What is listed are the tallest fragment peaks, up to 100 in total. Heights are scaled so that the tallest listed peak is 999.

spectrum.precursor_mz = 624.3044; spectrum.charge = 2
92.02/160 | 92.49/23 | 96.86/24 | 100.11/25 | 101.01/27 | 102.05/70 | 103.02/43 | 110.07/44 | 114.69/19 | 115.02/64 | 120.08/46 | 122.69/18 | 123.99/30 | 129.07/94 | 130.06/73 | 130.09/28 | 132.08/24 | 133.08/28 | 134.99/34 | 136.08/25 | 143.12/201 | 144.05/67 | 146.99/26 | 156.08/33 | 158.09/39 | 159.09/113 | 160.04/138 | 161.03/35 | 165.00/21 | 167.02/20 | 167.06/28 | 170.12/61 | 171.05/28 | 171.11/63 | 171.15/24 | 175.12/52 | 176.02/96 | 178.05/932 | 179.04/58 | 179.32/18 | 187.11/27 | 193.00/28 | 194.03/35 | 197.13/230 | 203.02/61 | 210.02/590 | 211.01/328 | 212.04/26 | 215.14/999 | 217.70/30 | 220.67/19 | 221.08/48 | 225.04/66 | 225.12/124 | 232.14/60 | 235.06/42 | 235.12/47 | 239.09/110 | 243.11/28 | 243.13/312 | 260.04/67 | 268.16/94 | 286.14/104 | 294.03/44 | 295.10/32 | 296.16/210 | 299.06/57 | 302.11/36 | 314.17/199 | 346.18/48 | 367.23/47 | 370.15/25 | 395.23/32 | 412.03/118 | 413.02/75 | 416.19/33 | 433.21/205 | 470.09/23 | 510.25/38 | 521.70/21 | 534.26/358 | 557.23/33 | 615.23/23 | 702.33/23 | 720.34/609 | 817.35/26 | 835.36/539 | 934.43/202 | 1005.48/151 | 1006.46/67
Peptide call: EIAVDWTSNGR (confident)
Chemical formula: C53H82N16O19 | Explained intensity: 50% | Backbone bonds with an ion: 9 of 10 | Termini: one end was not made by the enzyme
Explained peaks:
| m/z | ion |
|---|---|
| 102.05 | a1 |
| 143.12 | int AV-CO |
| 158.09 | y1-NH3 |
| 159.09 | immonium W |
| 171.11 | int AV |
| 175.12 | y1 |
| 215.14 | a2 |
| 225.12 | b2-H2O |
| 232.14 | y2 |
| 243.13 | b2 |
| 286.14 | int AVD |
| 296.16 | b3-H2O |
| 302.11 | int DW |
| 314.17 | b3 |
| 346.18 | y3 |
| 395.23 | b4-H2O |
| 416.19 | y4-NH3 |
| 433.21 | y4 |
| 510.25 | b5-H2O |
| 534.26 | y5 |
| 702.33 | y6-H2O |
| 720.34 | y6 |
| 835.36 | y7 |
| 934.43 | y8 |
| 1005.48 | y9 |

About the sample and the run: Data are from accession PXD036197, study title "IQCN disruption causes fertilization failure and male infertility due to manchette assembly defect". Source organism: Mus musculus. Sample details: strain: C57BL/6J; material: testis; time: 8 weeks of age; extract: calmodulin immunoprecipitation eluate. The proteins had been digested by trypsin. The instrument in this experiment was Q Exactive HF. These are deconvoluted peaks, so an ion of higher charge, the precursor included, can appear at its 1+ m/z.